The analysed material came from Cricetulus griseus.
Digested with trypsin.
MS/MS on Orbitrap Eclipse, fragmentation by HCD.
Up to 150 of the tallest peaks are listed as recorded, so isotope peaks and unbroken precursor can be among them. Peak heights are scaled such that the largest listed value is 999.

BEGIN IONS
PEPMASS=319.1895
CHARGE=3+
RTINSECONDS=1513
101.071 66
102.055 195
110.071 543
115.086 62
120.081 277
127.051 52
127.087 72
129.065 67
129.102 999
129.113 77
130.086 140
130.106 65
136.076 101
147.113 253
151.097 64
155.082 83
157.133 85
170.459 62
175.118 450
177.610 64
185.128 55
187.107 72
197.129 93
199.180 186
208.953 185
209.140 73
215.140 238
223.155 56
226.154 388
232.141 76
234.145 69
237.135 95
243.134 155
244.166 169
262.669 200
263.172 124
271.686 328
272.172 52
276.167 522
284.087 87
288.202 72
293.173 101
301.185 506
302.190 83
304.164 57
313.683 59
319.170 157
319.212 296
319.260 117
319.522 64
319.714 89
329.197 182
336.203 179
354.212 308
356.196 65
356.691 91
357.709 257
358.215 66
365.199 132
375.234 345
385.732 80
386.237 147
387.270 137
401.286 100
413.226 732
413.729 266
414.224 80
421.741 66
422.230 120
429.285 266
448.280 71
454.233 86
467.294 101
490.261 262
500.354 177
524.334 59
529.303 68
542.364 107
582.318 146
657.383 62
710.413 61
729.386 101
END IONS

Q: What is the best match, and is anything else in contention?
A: IEGNLKGPK - 99%

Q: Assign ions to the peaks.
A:
- 102.06: immonium E
- 129.10: y(1)-18
- 130.09: y(1)-17
- 130.11: y(1)-18 isotope
- 147.11: y(1)
- 151.10: y(3)^2
- 215.14: a(2)
- 226.15: y(2)-18
- 243.13: b(2)
- 244.17: y(2)
- 271.69: y(5)^2
- 301.19: y(3)
- 302.19: y(3) isotope
- 413.23: y(8)-17^2
- 413.73: y(8)-17^2 isotope
- 421.74: y(8)^2
- 429.29: y(4)
- 542.36: y(5)

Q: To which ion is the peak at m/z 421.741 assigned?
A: m/z: 421.741 | Ion: y(8)^2 | Description: the last 8 residues (EGNLKGPK), charge 2+

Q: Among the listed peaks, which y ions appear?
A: y1, y2, y3, y4, y5 and y8.